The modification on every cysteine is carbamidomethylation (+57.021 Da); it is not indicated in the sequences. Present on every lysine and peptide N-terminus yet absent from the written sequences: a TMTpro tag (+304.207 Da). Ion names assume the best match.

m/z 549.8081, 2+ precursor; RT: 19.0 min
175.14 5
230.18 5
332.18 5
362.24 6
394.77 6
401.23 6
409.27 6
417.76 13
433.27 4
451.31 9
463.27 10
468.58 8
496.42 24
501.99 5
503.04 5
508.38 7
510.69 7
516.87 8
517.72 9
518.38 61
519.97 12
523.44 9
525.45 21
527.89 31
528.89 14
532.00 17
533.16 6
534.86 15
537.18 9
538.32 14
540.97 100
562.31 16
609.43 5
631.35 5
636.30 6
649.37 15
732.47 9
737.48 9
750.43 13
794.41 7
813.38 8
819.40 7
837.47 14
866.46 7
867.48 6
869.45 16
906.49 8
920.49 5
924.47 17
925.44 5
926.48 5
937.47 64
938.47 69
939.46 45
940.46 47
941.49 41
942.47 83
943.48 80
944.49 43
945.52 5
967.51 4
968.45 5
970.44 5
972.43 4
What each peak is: 175.14 [y1+] | 537.18 [y5+] | 636.30 [y6+] | 737.48 [y7+] | 362.24 [b1+] | 463.27 [b2+] | 562.31 [b3+] | 649.37 [b4+] | 750.43 [b5+] | 837.47 [b6+] | 924.47 [b7+] | 332.18 [y3-NH3+] | 433.27 [y4-NH3+] | 631.35 [b4-H2O+] | 732.47 [b5-H2O+] | 819.40 [b6-H2O+] | 906.49 [b7-H2O+] | 540.97 [parent-H2O++] | 925.44 [b7+ isotope]
Assignment: GTVSTSSR (prob. 0.99)
Precursor mass error: +1.4 ppm; Bond coverage: 7 of 7; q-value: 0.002; Observed mass: 1097.602 Da; Residues the ladder does not order: none

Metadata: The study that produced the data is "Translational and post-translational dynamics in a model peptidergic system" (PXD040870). Sample: Rattus norvegicus. Conditions of this sample: strain: Sprague Dawley; material: supraoptic nucleus (neuronal cell bodies); group: treatments mixed within TMT plex: control and 48 h water deprivation; fraction: 13. Protease: trypsin. For these measurements the instrument was Orbitrap Fusion Lumos and fragmentation was done by CID. The fragment scans are low resolution (about ±0.5 m/z).